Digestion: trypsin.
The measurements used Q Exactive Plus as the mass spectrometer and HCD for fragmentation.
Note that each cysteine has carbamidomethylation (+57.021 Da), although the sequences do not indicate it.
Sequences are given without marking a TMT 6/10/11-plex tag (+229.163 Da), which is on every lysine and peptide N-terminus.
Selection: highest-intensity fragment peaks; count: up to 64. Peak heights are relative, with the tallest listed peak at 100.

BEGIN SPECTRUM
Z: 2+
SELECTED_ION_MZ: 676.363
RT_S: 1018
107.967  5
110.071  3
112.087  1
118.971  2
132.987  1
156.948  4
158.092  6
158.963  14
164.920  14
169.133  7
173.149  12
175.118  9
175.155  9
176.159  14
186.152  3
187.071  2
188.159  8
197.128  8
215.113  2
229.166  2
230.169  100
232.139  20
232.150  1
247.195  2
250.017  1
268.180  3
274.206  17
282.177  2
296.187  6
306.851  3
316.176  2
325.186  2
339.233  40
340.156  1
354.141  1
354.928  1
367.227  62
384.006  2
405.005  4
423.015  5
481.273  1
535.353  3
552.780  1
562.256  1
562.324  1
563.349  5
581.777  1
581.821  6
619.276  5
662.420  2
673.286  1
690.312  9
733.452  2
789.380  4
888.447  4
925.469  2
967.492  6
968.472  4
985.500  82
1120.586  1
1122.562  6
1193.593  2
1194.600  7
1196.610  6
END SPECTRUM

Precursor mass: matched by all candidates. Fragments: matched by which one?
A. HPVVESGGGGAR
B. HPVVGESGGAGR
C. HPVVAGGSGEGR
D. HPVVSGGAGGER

Candidate C.

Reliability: 99%
Fragment matches: 110.071 imm(H); 112.087 imm(R-NH3); 158.092 y1-NH3; 169.133 int. PV-CO; 175.118 y1; 187.071 int. GE; 197.128 int. PV; 215.113 y2-NH3; 230.169 whole tag; 232.139 y2; 339.233 a1; 367.227 b1; 481.273 int. PVVAGG; 535.353 a3; 562.256 y6; 563.349 b3; 619.276 y7; 662.420 b4; 673.286 y8-NH3; 690.312 y8; 733.452 b5; 789.380 y9; 888.447 y10; 967.492 y11-H2O; 968.472 y11-NH3; 985.500 y11; 1120.586 b10